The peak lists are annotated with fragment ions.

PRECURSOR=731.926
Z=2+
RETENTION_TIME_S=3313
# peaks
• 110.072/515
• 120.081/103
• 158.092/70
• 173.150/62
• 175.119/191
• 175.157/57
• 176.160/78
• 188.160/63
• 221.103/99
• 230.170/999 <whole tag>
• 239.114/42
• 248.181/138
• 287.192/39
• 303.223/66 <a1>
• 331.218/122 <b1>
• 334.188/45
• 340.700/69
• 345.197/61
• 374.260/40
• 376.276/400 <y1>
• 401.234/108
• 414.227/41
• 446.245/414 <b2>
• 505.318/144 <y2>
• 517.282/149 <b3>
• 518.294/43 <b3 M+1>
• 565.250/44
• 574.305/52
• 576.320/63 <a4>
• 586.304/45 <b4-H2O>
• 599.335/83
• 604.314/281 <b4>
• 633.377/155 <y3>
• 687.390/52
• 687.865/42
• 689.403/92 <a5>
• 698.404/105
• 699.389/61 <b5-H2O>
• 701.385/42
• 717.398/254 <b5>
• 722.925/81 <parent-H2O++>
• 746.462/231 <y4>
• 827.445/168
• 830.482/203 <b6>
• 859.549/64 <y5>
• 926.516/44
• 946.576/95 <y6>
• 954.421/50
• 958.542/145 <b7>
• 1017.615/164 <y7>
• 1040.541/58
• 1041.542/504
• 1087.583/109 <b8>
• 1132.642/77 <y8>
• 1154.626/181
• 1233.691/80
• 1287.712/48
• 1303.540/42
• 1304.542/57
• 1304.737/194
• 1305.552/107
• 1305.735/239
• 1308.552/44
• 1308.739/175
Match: [TMT6plex]-TDASILQEK[TMT6plex] (0.99)
PTMs: a TMT 6/10/11-plex tag on the N-terminus and a TMT 6/10/11-plex tag on K9; Calculated monoisotopic mass: 1461.8445 Da; Matched intensity: 51%; Bond coverage: 8 of 8; Species: Equus caballus; Stretches of unproven order: none

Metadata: The analysed material came from Equus caballus. Conditions of this sample: strain: Warmblood; material: gluteus medius muscle; mixed groups: myofibrillar myopathy and control horses in one TMT10 set; extract: RIPA buffer protein extract, tryptic peptides. Digestion enzyme: trypsin. MS instrument: Q Exactive HF.